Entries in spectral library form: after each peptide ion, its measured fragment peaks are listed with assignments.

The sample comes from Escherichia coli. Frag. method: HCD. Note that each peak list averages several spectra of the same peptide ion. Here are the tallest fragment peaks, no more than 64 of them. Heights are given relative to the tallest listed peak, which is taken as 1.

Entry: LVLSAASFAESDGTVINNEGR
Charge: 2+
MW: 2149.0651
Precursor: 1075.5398
Peak m/z;norm. int.;Ion
14.000;0.010;
129.102;0.201;
136.076;0.156;
167.081;0.149;
175.119;0.340;y1
185.165;0.579;a2
199.181;0.424;
200.103;0.256;
227.175;0.584;
232.141;0.378;y2
254.151;0.241;LSA-H2O internal
272.162;0.183;LSA internal
280.166;0.309;
298.176;0.360;
300.156;0.209;
313.187;0.304;
315.202;0.738;
353.219;0.362;
361.184;0.238;y3
442.264;0.195;
475.224;0.235;y4
482.259;0.243;
500.283;0.415;
589.268;0.842;y5
702.351;0.848;y6
801.412;0.404;y7
959.488;1.000;y9
986.522;0.298;
1058.525;0.323;
1161.556;0.872;y11
1287.575;0.325;
1290.599;0.570;y12
1361.626;0.991;y13
1509.708;0.289;
1577.766;0.229;
1596.728;0.278;
1667.777;0.192;
Estimated confidence: confident

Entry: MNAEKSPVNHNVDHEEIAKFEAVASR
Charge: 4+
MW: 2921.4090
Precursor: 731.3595
Peak m/z;norm. int.;Ion
201.070;0.128;
202.084;0.169;
204.136;0.112;
217.139;0.263;
229.066;0.109;b2-NH3
245.133;0.130;
246.093;0.453;b2
314.173;0.274;EIA internal
317.130;0.264;b3
333.190;0.139;y3
432.259;0.192;y4
446.173;0.134;b4
454.257;0.152;y8(2+)
503.298;0.478;y5
574.851;0.141;
580.795;0.296;
611.274;0.240;b16(3+)
611.789;0.157;b11(2+)
632.341;0.547;y6
651.327;0.122;y17(3+)
661.307;0.175;b6
666.864;0.351;
698.603;0.135;y25(4+)
698.888;0.364;
699.105;0.136;
722.342;0.171;
722.846;0.205;
727.109;0.428;precursor-NH3(4+)
727.358;0.499;precursor-NH3(4+) 13C
743.890;0.257;y13(2+)
754.719;0.235;y20(3+)
764.374;0.116;b20(3+)
778.058;0.126;
779.410;1.000;y7
780.403;0.559;y7 13C
780.884;0.258;
784.064;0.355;
787.370;0.127;b14(2+)
801.402;0.183;y14(2+)
826.427;0.209;y22(3+)
836.402;0.124;
850.931;0.233;y15(2+)
869.444;0.159;y23(3+)
874.409;0.140;
892.364;0.219;
893.126;0.242;y24(3+)
907.512;0.296;y8
907.957;0.303;y16(2+)
908.474;0.326;y16(2+) 13C
916.412;0.207;b16(2+)
931.133;0.149;y25(3+)
931.461;0.307;y25(3+) 13C
972.953;0.153;b17(2+)
973.967;0.254;
976.491;0.144;y17(2+)
978.541;0.313;y9
1008.472;0.257;b18(2+)
1062.498;0.416;
1067.602;0.221;
1091.625;0.119;y10
1131.573;0.150;y20(2+)
1161.584;0.114;
1175.586;0.128;
1195.661;0.278;
Estimated confidence: confident

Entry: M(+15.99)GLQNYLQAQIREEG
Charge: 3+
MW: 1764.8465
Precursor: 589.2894
Peak m/z;norm. int.;Ion
129.065;0.071;
129.102;0.227;
136.076;0.636;imm(Y)
147.113;0.148;
157.133;0.177;
159.092;0.075;
171.112;0.074;
175.119;0.420;
183.078;0.094;
183.606;0.084;
186.124;0.087;
187.071;0.172;y2-H2O
201.123;0.104;
212.103;0.152;
213.086;0.169;
215.139;0.131;
221.128;0.134;
222.982;0.148;
226.117;0.083;
230.114;0.114;
231.113;0.149;
235.108;0.130;
249.160;0.114;
260.197;0.089;
310.181;0.134;
330.144;0.250;
338.181;0.165;
347.170;0.107;
347.229;0.114;
446.207;0.105;b4
451.267;0.116;
490.226;0.103;y4
559.254;0.164;
560.251;0.234;b5
584.315;0.133;
602.333;0.094;
603.310;0.159;y5
609.369;0.079;
619.355;1.000;
661.357;0.118;
720.407;0.417;
723.312;0.147;b6
790.391;0.139;
802.401;0.286;y7
913.443;0.117;y8-NH3
930.464;0.181;y8
931.450;0.116;
1584.812;0.091;
Estimated confidence: confident